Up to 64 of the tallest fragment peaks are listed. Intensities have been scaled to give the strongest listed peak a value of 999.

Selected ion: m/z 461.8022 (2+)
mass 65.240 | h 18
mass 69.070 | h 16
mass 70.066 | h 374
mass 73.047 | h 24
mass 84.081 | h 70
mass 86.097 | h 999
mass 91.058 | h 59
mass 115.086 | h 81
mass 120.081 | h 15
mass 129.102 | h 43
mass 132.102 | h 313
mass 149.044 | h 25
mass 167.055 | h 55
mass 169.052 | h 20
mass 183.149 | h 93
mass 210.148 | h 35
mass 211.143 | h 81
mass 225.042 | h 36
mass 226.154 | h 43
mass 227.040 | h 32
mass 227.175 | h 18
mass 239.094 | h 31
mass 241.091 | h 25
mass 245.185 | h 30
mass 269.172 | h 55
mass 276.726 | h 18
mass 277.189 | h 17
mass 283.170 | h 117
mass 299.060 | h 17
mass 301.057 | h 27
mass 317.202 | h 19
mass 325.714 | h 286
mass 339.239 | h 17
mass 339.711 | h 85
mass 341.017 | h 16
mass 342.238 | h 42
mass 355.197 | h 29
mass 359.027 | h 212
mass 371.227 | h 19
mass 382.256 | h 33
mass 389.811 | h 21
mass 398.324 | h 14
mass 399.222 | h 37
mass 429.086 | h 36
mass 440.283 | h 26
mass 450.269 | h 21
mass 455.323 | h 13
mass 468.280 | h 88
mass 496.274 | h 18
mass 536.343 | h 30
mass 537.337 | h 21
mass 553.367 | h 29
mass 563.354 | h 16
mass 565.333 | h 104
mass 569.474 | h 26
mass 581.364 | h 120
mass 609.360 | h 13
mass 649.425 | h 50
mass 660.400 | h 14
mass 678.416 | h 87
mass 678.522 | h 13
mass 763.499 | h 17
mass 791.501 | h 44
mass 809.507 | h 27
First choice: LPKELPLI (95%)
Modified residues: none
Chemical formula: C45H79N9O11
Explained intensity: 63%
Backbone bonds with an ion: 7 of 7
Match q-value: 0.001
Precursor neutral mass: 921.590 Da
Fragment annotation: 70.066 imm. P, 84.081 imm. K-NH3, 86.097 imm. L/I, 132.102 y1+, 183.149 a2+, 211.143 b2+, 226.154 internal PK, 227.175 y2-H2O+, 245.185 y2+, 339.239 b3+, 339.711 b6++, 342.238 y3+, 355.197 internal PKE, 371.227 internal KEL, 440.283 a4+, 450.269 b4-H2O+, 455.323 y4+, 468.280 b4+, 553.367 a5+, 563.354 b5-H2O+, 565.333 internal PKELP, 581.364 b5+, 660.400 b6-H2O+, 678.416 b6+, 791.501 b7+, 809.507 y7+

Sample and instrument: Biological source: Homo sapiens. Sample details: material: kidney tumour tissue; clinical group: renal cell carcinoma; extract: HLA class I immunopeptides (W6/32 immunoprecipitation); fraction: 6. Protease digestion: not performed. Acquired on Q Exactive HF.